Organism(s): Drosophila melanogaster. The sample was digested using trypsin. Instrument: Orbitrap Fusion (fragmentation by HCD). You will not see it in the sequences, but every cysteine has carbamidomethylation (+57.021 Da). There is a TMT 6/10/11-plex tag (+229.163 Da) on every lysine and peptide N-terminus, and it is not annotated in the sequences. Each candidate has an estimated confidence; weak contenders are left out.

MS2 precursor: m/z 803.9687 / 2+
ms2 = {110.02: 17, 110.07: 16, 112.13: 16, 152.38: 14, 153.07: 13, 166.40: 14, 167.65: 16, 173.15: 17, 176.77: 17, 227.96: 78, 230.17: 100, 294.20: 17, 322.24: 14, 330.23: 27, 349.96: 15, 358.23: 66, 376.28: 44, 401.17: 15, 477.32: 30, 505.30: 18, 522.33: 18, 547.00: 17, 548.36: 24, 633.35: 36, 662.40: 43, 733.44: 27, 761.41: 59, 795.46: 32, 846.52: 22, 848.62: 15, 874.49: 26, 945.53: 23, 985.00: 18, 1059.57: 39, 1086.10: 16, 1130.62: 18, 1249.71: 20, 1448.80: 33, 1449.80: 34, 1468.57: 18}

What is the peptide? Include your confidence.
QFQQLANATK
Reliability: very high
Alternatives: none found

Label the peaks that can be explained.
376.28 [y1] | 477.32 [y2] | 548.36 [y3] | 662.40 [y4] | 733.44 [y5] | 846.52 [y6] | 1249.71 [y9] | 358.23 [b1] | 505.30 [b2] | 633.35 [b3] | 761.41 [b4] | 874.49 [b5] | 945.53 [b6] | 1059.57 [b7] | 1130.62 [b8] | 330.23 [a1] | 795.46 [precursor-NH3^2+] | 230.17 [whole tag]